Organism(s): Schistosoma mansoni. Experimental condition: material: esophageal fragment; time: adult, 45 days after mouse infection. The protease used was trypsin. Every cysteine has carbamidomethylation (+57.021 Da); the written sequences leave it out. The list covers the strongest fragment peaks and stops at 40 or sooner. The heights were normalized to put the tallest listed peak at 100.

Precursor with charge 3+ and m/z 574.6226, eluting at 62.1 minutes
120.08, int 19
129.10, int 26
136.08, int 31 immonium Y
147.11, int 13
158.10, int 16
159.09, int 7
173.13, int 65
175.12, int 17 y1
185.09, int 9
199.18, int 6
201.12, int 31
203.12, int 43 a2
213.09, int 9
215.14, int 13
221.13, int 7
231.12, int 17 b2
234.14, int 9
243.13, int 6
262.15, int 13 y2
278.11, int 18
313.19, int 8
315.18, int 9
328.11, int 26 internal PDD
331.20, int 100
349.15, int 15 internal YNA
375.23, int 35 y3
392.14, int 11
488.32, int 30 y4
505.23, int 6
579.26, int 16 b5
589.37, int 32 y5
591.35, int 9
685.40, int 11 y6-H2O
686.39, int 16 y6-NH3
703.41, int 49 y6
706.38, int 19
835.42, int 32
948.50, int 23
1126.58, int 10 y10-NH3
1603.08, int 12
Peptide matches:
- MVYNAPDDLNTLLSR (confidence 99%)
Mods: none; Chemical formula: C74H120N20O25S; Calculated mass: 1720.8454 Da; Precursor mass error: +0.3 ppm; Matched intensity: 43%; Neutral mass: 1720.846 Da